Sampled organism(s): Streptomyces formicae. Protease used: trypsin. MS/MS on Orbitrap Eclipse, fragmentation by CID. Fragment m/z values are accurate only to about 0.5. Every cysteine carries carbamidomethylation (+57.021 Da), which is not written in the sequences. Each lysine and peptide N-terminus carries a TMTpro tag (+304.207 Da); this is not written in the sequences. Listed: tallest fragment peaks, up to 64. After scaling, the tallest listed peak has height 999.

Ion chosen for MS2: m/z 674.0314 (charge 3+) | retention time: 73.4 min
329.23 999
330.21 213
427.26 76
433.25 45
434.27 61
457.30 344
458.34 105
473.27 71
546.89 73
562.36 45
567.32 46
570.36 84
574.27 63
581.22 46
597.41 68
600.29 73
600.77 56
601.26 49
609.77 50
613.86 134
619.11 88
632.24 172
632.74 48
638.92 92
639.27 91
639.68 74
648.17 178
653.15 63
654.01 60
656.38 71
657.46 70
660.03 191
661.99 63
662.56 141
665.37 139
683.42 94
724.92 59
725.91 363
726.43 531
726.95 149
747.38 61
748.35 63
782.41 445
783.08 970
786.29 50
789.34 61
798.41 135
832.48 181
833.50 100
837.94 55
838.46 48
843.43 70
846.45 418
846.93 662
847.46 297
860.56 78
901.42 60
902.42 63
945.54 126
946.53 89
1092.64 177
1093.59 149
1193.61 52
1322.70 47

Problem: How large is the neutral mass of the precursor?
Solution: Neutral mass: 2019.072 Da; formula: (m/z − 1.00728) × 3.

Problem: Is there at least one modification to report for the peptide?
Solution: No, there is none to report.

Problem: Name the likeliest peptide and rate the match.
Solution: QEGGGVLFTQELQPGR
Conf.: 99%
Lower-ranked matches: -

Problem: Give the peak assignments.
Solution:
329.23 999 y3
330.21 213 none
427.26 76 none
433.25 45 b1
434.27 61 none
457.30 344 y4
458.34 105 y4 isotope
473.27 71 none
546.89 73 b8++
562.36 45 b2
567.32 46 none
570.36 84 y5
574.27 63 none
581.22 46 none
597.41 68 b9++
600.29 73 none
600.77 56 none
601.26 49 none
609.77 50 none
613.86 134 none
619.11 88 none
632.24 172 none
632.74 48 none
638.92 92 none
639.27 91 none
639.68 74 none
648.17 178 none
653.15 63 none
654.01 60 none
656.38 71 none
657.46 70 none
660.03 191 none
661.99 63 none
662.56 141 none
665.37 139 none
683.42 94 none
724.92 59 none
725.91 363 b11++
726.43 531 none
726.95 149 none
747.38 61 none
748.35 63 none
782.41 445 b12++
783.08 970 none
786.29 50 none
789.34 61 none
798.41 135 none
832.48 181 b6
833.50 100 b6 isotope
837.94 55 none
838.46 48 none
843.43 70 none
846.45 418 none
846.93 662 b13++
847.46 297 none
860.56 78 none
901.42 60 none
902.42 63 none
945.54 126 b7
946.53 89 b7 isotope
1092.64 177 b8
1093.59 149 b8 isotope
1193.61 52 b9
1322.70 47 none

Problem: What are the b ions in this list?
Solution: b1, b2, b6, b7, b8, b9, b11, b12 and b13.

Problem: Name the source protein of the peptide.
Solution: Putative secreted alkaline phosphatase (KY5_0421, A0A291Q135), residues 508 to 523.

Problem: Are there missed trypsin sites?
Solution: It has none.

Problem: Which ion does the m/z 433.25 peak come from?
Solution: The ion b1 accounts for m/z 433.25: the first residue (Q), charge 1+.